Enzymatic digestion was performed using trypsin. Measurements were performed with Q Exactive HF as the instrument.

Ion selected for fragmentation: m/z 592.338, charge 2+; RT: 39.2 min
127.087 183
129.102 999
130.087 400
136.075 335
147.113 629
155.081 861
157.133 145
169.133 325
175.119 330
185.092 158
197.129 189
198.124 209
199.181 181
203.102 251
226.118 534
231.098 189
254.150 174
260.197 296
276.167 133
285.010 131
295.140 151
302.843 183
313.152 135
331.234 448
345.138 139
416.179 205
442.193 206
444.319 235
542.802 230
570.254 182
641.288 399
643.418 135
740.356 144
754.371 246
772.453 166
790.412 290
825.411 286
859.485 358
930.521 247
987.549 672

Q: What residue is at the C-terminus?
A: Residue: lysine (K).

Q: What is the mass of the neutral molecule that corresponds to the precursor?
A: The m/z less the proton mass (1.00728), all multiplied by 2, is 1182.661 Da.

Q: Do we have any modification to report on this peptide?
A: No, nothing to report.

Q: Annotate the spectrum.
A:
| m/z | ion |
|---|---|
| 147.113 | y1 |
| 260.197 | y2 |
| 331.234 | y3 |
| 444.319 | y4 |
| 643.418 | y6 |
| 772.453 | y7 |
| 859.485 | y8 |
| 930.521 | y9 |
| 987.549 | y10 |
| 542.802 | y11(2+) |
| 197.129 | b2 |
| 254.150 | b3 |
| 740.356 | b8 |
| 129.102 | y1-H2O |
| 130.087 | y1-NH3 |
| 169.133 | a2 |
| 226.118 | PGA internal |
| 313.152 | PGAS internal |
| 345.138 | SEQ internal |
| 416.179 | ASEQ internal |
| 442.193 | PGASE internal |
| 570.254 | PGASEQ internal |

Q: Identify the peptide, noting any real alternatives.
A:
  VPGASEQAIAIK - very strong, 99%